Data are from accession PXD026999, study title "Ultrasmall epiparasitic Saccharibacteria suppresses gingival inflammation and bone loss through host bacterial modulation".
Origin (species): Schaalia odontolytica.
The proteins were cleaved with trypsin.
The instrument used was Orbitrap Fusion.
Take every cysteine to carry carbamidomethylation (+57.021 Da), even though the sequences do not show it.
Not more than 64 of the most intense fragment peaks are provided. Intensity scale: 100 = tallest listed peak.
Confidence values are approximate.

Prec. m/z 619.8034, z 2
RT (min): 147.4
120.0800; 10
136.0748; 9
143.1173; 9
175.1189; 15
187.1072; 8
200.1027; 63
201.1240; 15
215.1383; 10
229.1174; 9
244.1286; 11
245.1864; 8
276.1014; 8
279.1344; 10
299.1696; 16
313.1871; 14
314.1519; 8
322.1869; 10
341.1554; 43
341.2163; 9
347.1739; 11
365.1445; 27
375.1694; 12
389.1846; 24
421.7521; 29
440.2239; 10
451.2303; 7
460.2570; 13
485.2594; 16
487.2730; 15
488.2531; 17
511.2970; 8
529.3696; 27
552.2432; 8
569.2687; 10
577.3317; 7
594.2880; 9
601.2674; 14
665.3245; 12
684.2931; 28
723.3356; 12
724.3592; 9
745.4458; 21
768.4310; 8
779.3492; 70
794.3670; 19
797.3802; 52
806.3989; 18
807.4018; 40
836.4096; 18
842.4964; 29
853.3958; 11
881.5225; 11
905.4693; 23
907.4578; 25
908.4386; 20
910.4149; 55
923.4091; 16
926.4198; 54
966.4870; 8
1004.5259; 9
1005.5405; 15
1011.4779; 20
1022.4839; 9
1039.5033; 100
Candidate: AQLELDEVHAN (firm, 99%)
Modified residues: none | Chemical formula: C52H83N15O20 | Mass error: -1.3 ppm | Intensity explained: 31% | Bonds covered: 7 of 10 | Residues the ladder does not order: A1-Q2, H9-N11
Peaks accounted for: 1039.5033: y9, 200.1027: b2, 926.4198: y8, 797.3802: y7, 341.1554: y3, 684.2931: y6, 313.1871: b3, 440.2239: y4, 569.2687: y5, 1022.4839: y9-NH3, 552.2432: y5-NH3